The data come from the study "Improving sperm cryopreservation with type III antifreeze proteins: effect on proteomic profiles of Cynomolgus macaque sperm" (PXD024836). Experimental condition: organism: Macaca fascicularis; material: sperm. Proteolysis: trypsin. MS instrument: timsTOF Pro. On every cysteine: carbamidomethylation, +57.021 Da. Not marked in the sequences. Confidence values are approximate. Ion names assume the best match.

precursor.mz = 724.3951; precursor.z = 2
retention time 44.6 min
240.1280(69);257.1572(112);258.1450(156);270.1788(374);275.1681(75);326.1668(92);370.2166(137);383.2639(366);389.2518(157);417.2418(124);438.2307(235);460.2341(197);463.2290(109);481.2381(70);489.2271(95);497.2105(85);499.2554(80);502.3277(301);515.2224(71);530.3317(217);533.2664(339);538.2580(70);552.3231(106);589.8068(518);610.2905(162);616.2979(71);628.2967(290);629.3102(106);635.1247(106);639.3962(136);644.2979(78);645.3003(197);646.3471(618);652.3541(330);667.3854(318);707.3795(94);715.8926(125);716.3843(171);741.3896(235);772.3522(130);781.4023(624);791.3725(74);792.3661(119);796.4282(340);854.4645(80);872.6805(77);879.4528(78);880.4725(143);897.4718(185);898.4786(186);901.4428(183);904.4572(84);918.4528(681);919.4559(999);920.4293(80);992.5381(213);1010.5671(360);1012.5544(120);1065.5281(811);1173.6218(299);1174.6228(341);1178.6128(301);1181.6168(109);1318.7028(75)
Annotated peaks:
  257.1572 y2-H2O
  258.1450 y2-NH3
  270.1788 b3
  275.1681 y2
  383.2639 b4
  438.2307 y3
  481.2381 int HETL
  515.2224 int FHET
  530.3317 b5
  533.2664 y8²⁺
  589.8068 y9²⁺
  639.3962 a6
  646.3471 y10²⁺
  652.3541 y5
  667.3854 b6
  715.8926 p-NH3²⁺
  781.4023 y6
  796.4282 b7
  879.4528 b8-H2O
  897.4718 b8
  898.4786 b8 iso1
  901.4428 y7-NH3
  918.4528 y7
  992.5381 b9-H2O
  1010.5671 b9
  1065.5281 y8
  1173.6218 b10
  1174.6228 b10 iso1
  1178.6128 y9
Rank 1: GVILFHETLYQK 99%
Modified residues: none
Elemental formula: C69H106N16O18
Bonds covered: 9 of 11
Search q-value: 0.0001
Observed mass: 1446.776 Da